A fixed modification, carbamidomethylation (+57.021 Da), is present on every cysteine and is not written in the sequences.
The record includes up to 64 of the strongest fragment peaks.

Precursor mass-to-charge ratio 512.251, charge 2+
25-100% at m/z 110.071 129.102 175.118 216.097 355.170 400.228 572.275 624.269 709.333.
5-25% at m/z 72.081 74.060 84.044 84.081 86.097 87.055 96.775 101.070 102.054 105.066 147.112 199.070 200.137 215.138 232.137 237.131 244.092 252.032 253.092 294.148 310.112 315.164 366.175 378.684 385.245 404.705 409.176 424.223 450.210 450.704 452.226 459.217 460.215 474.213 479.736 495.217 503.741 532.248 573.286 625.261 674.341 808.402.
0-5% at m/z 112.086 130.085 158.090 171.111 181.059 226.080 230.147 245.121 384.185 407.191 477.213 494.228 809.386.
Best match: SQVHGDPQR
Chance of being right: 99%
Calculated mass: 1022.4894 Da
Explained intensity: 60%
Observed mass: 1022.487 Da
Order not shown by the fragments: S1-Q2, G5-D6, P7-Q8
Peak labels:
y1 175.118
y3 400.228
y5 572.275
y6 709.333
y6++ 355.170
y7 808.402
y7++ 404.705
b2 216.097
b3 315.164
b4 452.226
b6 624.269
y1-NH3 158.090
b2-NH3 199.070
prec-NH3++ 503.741
int(VH) 237.131
int(HGD) 310.112
V immonium 72.081
Q-NH3 immonium 84.044
Q immonium 101.070
H immonium 110.071
R-NH3 immonium 112.086

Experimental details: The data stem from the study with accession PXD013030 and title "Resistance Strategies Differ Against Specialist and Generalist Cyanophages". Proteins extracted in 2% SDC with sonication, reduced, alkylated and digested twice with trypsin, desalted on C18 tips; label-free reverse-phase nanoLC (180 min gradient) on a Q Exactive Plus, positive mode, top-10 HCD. The sample: organism: Synechococcus; treatment: cyanophage infection. Protease for the digest: trypsin. Frag. method: HCD.